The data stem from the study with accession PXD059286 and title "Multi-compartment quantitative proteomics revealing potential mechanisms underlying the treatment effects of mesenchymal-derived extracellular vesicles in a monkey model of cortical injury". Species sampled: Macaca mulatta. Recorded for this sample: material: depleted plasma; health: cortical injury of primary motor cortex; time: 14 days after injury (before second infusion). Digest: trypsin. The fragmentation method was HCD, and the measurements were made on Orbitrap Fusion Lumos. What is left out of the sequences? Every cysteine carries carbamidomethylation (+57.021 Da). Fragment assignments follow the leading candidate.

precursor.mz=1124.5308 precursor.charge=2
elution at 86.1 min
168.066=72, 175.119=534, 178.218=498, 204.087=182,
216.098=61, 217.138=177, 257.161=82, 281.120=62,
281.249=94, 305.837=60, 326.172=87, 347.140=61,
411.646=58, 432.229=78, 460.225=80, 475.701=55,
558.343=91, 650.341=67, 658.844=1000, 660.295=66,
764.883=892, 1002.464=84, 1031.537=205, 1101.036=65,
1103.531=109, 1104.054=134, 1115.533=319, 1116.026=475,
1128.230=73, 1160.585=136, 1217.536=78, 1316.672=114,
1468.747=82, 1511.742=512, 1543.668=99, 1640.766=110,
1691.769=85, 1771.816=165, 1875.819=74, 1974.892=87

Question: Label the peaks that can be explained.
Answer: y10²⁺ at 658.844, y12²⁺ at 764.883, y1 at 175.119, y12-NH3 at 1511.742, prec-NH3²⁺ at 1116.026, prec-H2O²⁺ at 1115.533, y8 at 1031.537, a2 at 217.138, y14-NH3 at 1771.816, y9 at 1160.585, y10 at 1316.672, y13-NH3 at 1640.766, b13 at 1543.668, y5 at 558.343, b17 at 1974.892, y17²⁺ at 1002.464, y2-NH3 at 257.161, b5 at 460.225, b11 at 1217.536, a5 at 432.229, b16 at 1875.819, y10-NH3²⁺ at 650.341, int. MSGA at 347.140, int. SGA at 216.098

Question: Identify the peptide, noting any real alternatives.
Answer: IMSGAMEPDREYYFGQVVR
Reliability: firm

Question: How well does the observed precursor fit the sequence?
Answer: Computed m/z 1124.5299, giving +0.8 ppm error.

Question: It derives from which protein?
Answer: Complement factor H (EGK_01830, G7MF07), residues 157 to 175; number of other genes with the same peptide: 1.